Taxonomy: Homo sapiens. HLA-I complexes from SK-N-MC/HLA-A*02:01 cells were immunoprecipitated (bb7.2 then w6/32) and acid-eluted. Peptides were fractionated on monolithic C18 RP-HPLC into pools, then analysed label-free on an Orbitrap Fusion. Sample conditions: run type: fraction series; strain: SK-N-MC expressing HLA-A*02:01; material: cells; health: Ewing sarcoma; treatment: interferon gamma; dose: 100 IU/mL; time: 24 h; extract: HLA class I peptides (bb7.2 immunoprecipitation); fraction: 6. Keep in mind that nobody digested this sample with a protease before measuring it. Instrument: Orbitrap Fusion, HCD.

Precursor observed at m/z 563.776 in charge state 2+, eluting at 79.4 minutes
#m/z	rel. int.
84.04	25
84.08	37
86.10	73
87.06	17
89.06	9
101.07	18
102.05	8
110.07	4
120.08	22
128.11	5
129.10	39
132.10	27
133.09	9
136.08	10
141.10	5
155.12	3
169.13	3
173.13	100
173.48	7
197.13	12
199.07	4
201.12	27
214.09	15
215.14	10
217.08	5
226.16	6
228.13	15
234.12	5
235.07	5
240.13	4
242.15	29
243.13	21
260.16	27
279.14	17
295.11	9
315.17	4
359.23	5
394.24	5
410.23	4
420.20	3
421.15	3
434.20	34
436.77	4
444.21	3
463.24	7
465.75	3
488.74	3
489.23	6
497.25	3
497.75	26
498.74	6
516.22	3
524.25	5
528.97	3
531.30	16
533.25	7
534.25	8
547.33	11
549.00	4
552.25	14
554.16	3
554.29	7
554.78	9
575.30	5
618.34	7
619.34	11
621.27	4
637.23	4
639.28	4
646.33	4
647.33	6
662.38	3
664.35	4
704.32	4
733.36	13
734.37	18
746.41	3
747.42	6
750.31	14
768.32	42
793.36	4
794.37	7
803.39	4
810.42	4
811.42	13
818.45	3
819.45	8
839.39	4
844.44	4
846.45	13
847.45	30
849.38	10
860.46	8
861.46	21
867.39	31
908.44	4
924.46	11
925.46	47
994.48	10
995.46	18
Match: FM[Oxidation]SGLSEVQL
Assignment confidence: 99%
Mods: oxidation on M2; Calculated monoisotopic mass: 1125.5376 Da; Share of listed intensity explained: 34%; Cleavages seen: 6 of 9
Peak assignments:
- 86.10: imm. L/I
- 768.32: b7
- 867.39: b8
- 242.15: y2-18
- 132.10: y1
- 260.16: y2
- 84.04: imm. E-18
- 120.08: imm. F
- 243.13: y2-17
- 995.46: b9
- 101.07: imm. Q
- 750.31: b7-18
- 552.25: b5
- 849.38: b8-18
- 295.11: b2
- 102.05: imm. E
- 359.23: y3
- 575.30: y5
- 524.25: a5
- 639.28: b6
- 704.32: b7-64
- 839.39: a8
- 621.27: b6-18
- 803.39: b8-64
- 444.21: int SEVQ
- 421.15: b4-18
Likely also present: SLNFRDIM[Oxidation]L (2+), giving b2 201.12, y2 279.14, b3 315.17, b5 618.34, b6 733.36, y6 810.42, b7 846.45, y7 924.46